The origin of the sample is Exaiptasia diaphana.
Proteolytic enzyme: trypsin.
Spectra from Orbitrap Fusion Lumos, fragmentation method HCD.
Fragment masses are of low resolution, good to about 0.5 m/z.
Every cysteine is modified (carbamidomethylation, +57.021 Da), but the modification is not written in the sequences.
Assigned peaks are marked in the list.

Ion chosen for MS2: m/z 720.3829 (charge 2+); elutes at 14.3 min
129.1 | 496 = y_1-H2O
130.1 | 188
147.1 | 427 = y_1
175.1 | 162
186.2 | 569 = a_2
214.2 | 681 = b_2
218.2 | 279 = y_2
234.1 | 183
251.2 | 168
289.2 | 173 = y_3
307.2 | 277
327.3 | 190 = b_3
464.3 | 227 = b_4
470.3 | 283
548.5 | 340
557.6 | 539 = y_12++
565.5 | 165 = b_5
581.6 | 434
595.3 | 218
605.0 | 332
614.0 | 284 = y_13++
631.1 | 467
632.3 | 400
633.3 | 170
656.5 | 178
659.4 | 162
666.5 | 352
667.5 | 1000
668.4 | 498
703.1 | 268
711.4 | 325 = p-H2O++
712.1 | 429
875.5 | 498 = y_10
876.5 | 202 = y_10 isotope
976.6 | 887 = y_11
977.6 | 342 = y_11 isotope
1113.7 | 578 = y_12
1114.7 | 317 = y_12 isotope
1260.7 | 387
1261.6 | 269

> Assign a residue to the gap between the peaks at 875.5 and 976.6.
Spacing 101.1 -> threonine (T), residue mass 101.0.

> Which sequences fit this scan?
NVIHTGSVGTGQAAK, 99%

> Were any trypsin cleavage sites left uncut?
No site was missed.

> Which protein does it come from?
3-hydroxyisobutyrate dehydrogenase (A0A913YAJ3), residues 188 to 202.

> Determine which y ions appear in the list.
y1, y2, y3, y10, y11, y12 and y13.